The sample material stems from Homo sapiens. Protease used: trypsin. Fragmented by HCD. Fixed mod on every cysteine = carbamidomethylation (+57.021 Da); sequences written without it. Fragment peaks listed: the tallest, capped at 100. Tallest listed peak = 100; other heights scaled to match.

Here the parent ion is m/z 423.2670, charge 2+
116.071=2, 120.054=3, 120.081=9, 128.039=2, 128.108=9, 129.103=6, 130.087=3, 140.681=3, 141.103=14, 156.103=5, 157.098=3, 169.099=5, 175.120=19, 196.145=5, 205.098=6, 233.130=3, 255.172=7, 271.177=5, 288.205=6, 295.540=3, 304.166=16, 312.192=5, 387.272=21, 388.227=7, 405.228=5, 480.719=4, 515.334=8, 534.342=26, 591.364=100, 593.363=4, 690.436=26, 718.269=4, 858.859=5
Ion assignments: 120.081 -> immonium F; 128.108 -> a1; 129.103 -> internal-VG-CO; 156.103 -> b1; 157.098 -> internal-VG; 175.120 -> y1; 205.098 -> internal-GF; 255.172 -> b2; 271.177 -> y2-NH3; 288.205 -> y2; 304.166 -> internal-VGF; 312.192 -> b3; 387.272 -> y3; 534.342 -> y4; 591.364 -> y5; 690.436 -> y6
Leading candidate: [Acetyl]-LVGFVIR
Confidence: good
Other candidates: [Acetyl]-LVGFVLR [speculative]
Precursor error: +2.8 ppm
Explained intensity: 77%
Residues whose order the peaks leave open: none